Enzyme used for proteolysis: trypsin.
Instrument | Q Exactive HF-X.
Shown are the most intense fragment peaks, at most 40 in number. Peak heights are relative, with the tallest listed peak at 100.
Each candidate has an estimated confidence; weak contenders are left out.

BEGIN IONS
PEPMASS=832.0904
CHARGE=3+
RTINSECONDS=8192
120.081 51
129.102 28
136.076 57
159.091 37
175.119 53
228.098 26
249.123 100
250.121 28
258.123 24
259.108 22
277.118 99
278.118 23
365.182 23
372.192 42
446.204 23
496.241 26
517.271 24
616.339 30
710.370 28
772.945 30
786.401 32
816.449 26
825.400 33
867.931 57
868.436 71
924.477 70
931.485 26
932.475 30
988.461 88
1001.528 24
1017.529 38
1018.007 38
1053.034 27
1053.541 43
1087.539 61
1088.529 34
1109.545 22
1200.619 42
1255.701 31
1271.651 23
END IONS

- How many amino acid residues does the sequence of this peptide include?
  The peptide has 21 residues.

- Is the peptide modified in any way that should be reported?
  No.

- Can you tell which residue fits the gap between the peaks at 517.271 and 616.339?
  The separation is 99.068, consistent with valine (V) at residue mass 99.068.

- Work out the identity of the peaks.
  120.081: immonium F, 136.076: immonium Y, 159.091: immonium W, 175.119: y1, 249.123: a2, 258.123: internal-AW, 259.108: b2-H2O, 277.118: b2, 372.192: b3-H2O, 517.271: y4, 616.339: y5, 786.401: y14++, 816.449: y7, 867.931: y15++, 868.436: y15++ iso1, 924.477: y16++, 931.485: y8, 1017.529: y17++, 1053.034: y18++, 1053.541: y18++ iso1, 1255.701: y11

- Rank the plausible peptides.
  EFIAWLYNDSPVKDTVVINDR
Est. probability: 0.99

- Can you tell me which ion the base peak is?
  That's a2 at m/z 249.123, in other words the first 2 residues (EF), charge 1+, minus CO.

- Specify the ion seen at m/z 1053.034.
  m/z 1053.034 = y18++; the last 18 residues (AWLYNDSPVKDTVVINDR), charge 2+.